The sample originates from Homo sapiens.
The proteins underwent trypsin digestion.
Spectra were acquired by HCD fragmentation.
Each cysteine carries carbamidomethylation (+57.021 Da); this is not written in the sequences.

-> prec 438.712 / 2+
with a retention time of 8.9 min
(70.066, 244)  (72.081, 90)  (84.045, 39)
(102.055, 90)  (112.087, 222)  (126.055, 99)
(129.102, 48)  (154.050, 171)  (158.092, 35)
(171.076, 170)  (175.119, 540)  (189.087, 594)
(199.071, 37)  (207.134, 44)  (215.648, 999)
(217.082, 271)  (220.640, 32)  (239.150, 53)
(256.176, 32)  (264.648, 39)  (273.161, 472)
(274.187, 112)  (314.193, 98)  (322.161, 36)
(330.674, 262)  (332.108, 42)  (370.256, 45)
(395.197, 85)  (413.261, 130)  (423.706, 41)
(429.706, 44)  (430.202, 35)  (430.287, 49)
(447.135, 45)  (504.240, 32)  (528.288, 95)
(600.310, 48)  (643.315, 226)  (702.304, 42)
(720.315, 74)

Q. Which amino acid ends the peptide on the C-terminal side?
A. R, arginine.

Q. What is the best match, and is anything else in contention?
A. SEDDVRR (99%)

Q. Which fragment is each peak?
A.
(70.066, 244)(?)  (72.081, 90)(immonium V)  (84.045, 39)(immonium E-H2O)
(102.055, 90)(immonium E)  (112.087, 222)(immonium R-NH3)  (126.055, 99)(?)
(129.102, 48)(?)  (154.050, 171)(?)  (158.092, 35)(y1-NH3)
(171.076, 170)(?)  (175.119, 540)(y1)  (189.087, 594)(a2)
(199.071, 37)(b2-H2O)  (207.134, 44)(?)  (215.648, 999)(?)
(217.082, 271)(b2)  (220.640, 32)(?)  (239.150, 53)(?)
(256.176, 32)(VR internal)  (264.648, 39)(y4-NH3²⁺)  (273.161, 472)(y4²⁺)
(274.187, 112)(?)  (314.193, 98)(y2-NH3)  (322.161, 36)(y5-NH3²⁺)
(330.674, 262)(y5²⁺)  (332.108, 42)(b3)  (370.256, 45)(?)
(395.197, 85)(y6²⁺)  (413.261, 130)(y3-NH3)  (423.706, 41)(?)
(429.706, 44)(parent-H2O²⁺)  (430.202, 35)(parent-NH3²⁺)  (430.287, 49)(y3)
(447.135, 45)(b4)  (504.240, 32)(?)  (528.288, 95)(y4-NH3)
(600.310, 48)(?)  (643.315, 226)(y5-NH3)  (702.304, 42)(b6)
(720.315, 74)(?)

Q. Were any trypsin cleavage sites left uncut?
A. Missed cleavages: 1; C-terminal to R6.